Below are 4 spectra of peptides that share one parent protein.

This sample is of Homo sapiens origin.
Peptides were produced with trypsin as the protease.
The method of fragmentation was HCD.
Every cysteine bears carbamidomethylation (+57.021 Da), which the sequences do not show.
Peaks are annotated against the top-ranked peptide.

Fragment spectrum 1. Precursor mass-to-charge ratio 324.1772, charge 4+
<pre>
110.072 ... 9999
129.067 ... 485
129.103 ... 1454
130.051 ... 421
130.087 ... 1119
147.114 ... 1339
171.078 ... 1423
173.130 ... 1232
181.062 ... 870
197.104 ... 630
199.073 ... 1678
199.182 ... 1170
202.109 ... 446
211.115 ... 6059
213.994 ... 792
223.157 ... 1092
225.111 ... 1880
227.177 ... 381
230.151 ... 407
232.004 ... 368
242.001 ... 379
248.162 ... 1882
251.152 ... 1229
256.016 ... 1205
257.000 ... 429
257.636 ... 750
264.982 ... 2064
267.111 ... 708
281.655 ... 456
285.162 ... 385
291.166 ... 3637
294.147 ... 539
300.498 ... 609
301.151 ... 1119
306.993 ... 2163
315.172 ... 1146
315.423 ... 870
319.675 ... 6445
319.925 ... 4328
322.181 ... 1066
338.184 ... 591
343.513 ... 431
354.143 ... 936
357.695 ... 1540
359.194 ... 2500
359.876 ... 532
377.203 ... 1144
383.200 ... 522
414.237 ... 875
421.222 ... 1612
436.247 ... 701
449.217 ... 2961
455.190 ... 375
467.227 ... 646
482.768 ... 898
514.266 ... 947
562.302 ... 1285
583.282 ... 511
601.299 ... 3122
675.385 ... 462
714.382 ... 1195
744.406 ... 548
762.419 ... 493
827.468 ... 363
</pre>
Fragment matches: 110.07 immonium H, 319.68 precursor-H2O 4+, 319.93 precursor-H2O 4+ iso1, 601.30 y5, 449.22 b4-H2O, 359.19 y3-H2O, 248.16 y2, 225.11 b4-H2O 2+, 199.07 b2-H2O, 357.70 y6 2+, 129.10 y1-H2O, 147.11 y1, 562.30 b5-H2O, 251.15 int. LH, 714.38 y6, 199.18 int. LL-CO, 377.20 y3, 130.09 y1-NH3, 301.15 y5 2+, 223.16 int. LH-CO, 322.18 y8 3+, 514.27 y4, 354.14 int. SHE, 482.77 y8 2+, 414.24 y7 2+, 257.64 y4 2+, 267.11 int. HE, 467.23 b4, 338.18 int. SLH, 359.88 y9 3+, 383.20 b10 3+, 583.28 y5-H2O, 762.42 b7-H2O, 675.39 b6-H2O, 281.66 b5-H2O 2+, 130.05 b1, 230.15 y2-H2O, 227.18 int. LL, 455.19 int. SHET, 827.47 y7
Candidate sequences:
1) [+42.0106]-SSLHLLSHETK	very strong, 99%

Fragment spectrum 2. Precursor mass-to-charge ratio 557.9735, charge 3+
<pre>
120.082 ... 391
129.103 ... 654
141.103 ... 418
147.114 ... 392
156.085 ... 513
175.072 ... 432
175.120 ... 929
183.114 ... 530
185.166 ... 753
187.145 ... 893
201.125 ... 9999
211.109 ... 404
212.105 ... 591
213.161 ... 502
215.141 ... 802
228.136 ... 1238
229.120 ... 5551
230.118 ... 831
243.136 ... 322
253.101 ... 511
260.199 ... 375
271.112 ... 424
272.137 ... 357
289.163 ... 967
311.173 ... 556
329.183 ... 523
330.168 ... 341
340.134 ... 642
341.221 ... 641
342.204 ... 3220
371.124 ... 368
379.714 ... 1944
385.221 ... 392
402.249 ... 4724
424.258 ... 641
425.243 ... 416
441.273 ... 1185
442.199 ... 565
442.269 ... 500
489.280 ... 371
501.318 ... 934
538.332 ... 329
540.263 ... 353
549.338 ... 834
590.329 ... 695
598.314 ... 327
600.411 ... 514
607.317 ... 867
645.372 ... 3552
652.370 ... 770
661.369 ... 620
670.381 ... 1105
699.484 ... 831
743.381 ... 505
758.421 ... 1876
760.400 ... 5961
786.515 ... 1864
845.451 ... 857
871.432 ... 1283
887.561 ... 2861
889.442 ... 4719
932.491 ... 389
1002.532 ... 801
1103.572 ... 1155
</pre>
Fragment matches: 201.13 a2, 760.40 y7, 229.12 b2, 402.25 y3, 889.44 y8, 645.37 y6, 342.20 b3, 871.43 y8-H2O, 228.14 int. VQ, 441.27 b4, 1103.57 y10, 670.38 b6, 289.16 y2, 501.32 y4, 175.12 y1, 187.15 int. TL-CO, 607.32 y11-H2O 2+, 215.14 int. TL, 1002.53 y9, 652.37 b6-H2O, 185.17 int. LV-CO, 341.22 int. LVQ, 311.17 int. VQT-H2O, 329.18 int. VQT, 213.16 int. LV, 442.27 int. LVQT, 211.11 b2-H2O, 385.22 y3-NH3, 272.14 y2-NH3, 243.14 int. LE
Candidate sequences:
1) DLLVQTLEN[+0.9840]SGVLNR	very strong, 99%

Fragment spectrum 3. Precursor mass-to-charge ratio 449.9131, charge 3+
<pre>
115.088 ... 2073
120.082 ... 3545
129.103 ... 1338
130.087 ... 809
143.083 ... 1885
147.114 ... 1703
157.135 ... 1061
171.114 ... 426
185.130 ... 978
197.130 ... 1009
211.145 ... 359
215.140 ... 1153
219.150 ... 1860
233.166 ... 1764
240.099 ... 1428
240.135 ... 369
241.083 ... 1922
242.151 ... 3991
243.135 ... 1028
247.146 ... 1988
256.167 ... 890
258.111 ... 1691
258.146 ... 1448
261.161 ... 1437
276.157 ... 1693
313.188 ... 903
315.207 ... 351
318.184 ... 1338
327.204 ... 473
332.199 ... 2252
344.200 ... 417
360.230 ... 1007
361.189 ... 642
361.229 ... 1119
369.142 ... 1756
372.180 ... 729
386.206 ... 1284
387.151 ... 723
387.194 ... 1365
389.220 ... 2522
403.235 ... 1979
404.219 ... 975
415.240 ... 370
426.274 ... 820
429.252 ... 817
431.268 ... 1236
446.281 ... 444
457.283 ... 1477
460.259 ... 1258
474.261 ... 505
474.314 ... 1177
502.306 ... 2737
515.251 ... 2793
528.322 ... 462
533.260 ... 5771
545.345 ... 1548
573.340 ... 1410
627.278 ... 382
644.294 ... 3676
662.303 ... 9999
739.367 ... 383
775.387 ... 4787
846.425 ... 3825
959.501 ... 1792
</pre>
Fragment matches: 662.30 y5, 533.26 y4, 775.39 y6, 242.15 b3, 846.43 y7, 644.29 y5-H2O, 120.08 immonium F, 515.25 y4-H2O, 502.31 b5, 389.22 b4, 332.20 int. FLA, 115.09 a2, 247.15 int. VF, 143.08 b2, 219.15 int. VF-CO, 233.17 int. FL-CO, 369.14 int. EEQ-H2O, 147.11 y1, 276.16 y2, 258.11 int. EQ, 545.35 a6, 258.15 y2-H2O, 261.16 int. FL, 240.10 int. EQ-H2O, 573.34 b6, 387.19 y3-NH3, 129.10 y1-H2O, 318.18 int. AVF, 386.21 y3-H2O, 431.27 int. AVFL, 215.14 int. LE-CO, 361.23 a4, 157.14 int. LA-CO, 243.14 int. LE, 360.23 int. VFL, 185.13 int. LA, 404.22 y3, 130.09 y1-NH3, 372.18 int. LEE, 387.15 int. EEQ, 171.11 int. AV
Candidate sequences:
1) AAVFLALEEQEK	very strong, 99%

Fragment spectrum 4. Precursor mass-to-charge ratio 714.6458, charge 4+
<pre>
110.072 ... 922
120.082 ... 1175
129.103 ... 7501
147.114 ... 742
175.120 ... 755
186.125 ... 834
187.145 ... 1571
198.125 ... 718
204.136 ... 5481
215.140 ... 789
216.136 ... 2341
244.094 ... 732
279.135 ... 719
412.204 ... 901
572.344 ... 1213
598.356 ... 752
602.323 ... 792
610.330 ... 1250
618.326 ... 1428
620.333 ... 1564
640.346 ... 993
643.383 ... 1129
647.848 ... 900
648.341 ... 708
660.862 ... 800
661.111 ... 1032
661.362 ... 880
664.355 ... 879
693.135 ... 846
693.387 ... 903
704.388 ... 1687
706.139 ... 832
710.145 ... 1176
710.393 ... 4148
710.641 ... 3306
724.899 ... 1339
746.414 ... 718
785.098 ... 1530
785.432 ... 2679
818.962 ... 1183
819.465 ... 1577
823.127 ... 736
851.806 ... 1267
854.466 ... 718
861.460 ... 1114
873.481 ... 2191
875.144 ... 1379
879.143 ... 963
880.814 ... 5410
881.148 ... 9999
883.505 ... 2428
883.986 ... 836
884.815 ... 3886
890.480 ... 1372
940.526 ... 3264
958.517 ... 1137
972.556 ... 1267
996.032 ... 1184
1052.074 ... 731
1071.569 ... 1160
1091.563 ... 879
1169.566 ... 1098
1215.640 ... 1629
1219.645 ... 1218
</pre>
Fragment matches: 881.15 y24 3+ iso1, 129.10 y1-H2O, 204.14 y2, 880.81 y24 3+, 710.39 precursor-NH3 4+, 884.82 b24 3+, 710.64 precursor-NH3 4+ iso1, 785.43 y7-H2O, 216.14 b2, 704.39 y13 2+, 819.47 y15 2+ iso1, 187.15 int. TL-CO, 785.10 y21 3+, 890.48 y8, 724.90 b13 2+, 851.81 y23 3+, 610.33 b11 2+, 1219.65 b11, 818.96 y15 2+, 710.15 precursor-H2O 4+, 120.08 immonium F, 661.11 y24 4+ iso1, 640.35 b6, 110.07 immonium H, 647.85 y12 2+, 661.36 y24 4+ iso2, 186.13 y2-H2O, 660.86 y24 4+, 215.14 int. TL, 147.11 y1, 1052.07 y19 2+, 198.13 b2-H2O
Candidate sequences:
1) SKSSLHLLSHETKIGSFLSNRTLDGK	very strong, 99%

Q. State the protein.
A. Centrosomal protein 43 (CEP43, O95684).

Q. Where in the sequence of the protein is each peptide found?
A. DLLVQTLENSGVLNR (18-32), AAVFLALEEQEK (39-50), SKSSLHLLSHETKIGSFLSNRTLDGK (213-238), SSLHLLSHETK (215-225).

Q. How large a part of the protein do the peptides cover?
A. 53 of 399 amino acid residues (13%).